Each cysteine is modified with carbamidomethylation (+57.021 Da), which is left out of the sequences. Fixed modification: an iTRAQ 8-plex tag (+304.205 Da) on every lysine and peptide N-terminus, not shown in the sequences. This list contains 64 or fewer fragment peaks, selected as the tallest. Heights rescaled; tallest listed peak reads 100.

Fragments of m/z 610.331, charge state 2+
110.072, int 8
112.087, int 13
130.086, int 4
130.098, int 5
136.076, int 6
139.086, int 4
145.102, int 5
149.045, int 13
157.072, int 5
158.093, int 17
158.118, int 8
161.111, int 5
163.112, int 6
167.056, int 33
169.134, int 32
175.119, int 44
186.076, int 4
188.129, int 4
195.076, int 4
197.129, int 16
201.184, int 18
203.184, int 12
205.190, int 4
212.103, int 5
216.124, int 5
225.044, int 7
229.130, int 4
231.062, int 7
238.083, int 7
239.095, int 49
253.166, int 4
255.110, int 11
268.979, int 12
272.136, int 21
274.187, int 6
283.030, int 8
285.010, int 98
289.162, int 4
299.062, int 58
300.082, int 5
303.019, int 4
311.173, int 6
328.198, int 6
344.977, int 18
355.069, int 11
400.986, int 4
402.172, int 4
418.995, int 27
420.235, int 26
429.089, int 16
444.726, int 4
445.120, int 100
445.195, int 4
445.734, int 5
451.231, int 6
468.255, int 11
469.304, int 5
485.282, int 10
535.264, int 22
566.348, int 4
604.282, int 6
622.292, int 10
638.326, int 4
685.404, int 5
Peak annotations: 175.119 y1 +R, 289.162 y2 +N, 485.282 y4 +PV, 685.404 y6 +SI, 420.235 b1 +D, 535.264 b2 +D, 622.292 b3 +S, 158.093 y1-17, 272.136 y2-17, 468.255 y4-17, 604.282 b3-18, 112.087 imm(R-17)
Match: DDSIPVNR (99%)
Formula: C44[13C]7H86N15[15N]O18
Calculated monoisotopic mass: 1218.6511 Da
Explained intensity: 21%
Bonds covered: 6 of 7
Protein: Electron transfer flavoprotein-ubiquinone oxidoreductase, mitochondrial (Etfdh, Q6UPE1)
Position in protein: 540-547
Stretches of unproven order: P5-V6

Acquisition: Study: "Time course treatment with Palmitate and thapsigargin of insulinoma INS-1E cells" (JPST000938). In terms of species, the sample is from Rattus rattus. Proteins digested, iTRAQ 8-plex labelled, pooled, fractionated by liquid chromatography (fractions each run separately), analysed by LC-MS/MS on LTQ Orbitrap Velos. Digestion: trypsin. Instrument = LTQ Orbitrap Velos; fragmentation = HCD.